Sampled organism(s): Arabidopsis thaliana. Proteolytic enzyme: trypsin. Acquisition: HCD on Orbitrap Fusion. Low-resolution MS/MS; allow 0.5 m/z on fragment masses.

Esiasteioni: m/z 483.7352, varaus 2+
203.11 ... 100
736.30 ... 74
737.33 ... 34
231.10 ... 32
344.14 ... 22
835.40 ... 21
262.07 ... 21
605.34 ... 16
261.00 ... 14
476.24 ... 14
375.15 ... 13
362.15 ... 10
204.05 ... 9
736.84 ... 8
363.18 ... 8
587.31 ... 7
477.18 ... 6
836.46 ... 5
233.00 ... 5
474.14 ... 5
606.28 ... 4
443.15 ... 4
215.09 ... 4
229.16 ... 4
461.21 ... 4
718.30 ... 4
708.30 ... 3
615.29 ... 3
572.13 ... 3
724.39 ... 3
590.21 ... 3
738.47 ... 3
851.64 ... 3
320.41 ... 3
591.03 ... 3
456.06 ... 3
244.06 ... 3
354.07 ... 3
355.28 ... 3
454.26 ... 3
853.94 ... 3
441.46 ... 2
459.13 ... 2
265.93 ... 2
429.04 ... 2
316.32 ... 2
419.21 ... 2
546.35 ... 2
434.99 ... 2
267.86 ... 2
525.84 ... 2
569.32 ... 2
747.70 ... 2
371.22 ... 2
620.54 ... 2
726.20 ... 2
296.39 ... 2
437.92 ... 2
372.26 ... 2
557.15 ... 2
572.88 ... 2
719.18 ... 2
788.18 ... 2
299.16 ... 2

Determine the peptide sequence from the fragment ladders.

The 2+ precursor ion, m/z 483.7352, has neutral mass 965.456 Da.

y ladder, read from the C-terminal end, beginning with water plus a proton (19.018):
y2 262.07: +243.05 = maybe D + K/Q, or E + N, or G + W, or R + S; order not shown
y3 375.15: +113.08 = L/I
y4 476.24: +101.09 = T
y5 605.34: +129.10 = E
y6 736.30: +130.96 = M
y7 835.40: +99.10 = V
The whole peptide (MH+) lies 131.06 above the last y ion, matching M

b series (read from the N-terminus; start 1.007, a proton):
b2 231.10: +230.09 = maybe D + D, or E + T, or M + V; order not shown
b3 362.15: +131.05 = M

The steps fix MVMETL<gap 243.05>, where a mass stands for residues that they leave open. Any L could be I.

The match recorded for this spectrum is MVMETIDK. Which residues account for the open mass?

DK accounts for the 243.05 gap (calc. 243.122).
The peptide's calculated mass is 965.456 Da.

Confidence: firm
Annotation:
- 262.07: y2
- 375.15: y3
- 476.24: y4
- 605.34: y5
- 736.30: y6
- 835.40: y7
- 231.10: b2
- 362.15: b3
- 244.06: y2-H2O
- 587.31: y5-H2O
- 718.30: y6-H2O
- 344.14: b3-H2O
- 203.11: a2
- 606.28: y5 iso1
- 719.18: y6-H2O iso1
- 836.46: y7 iso1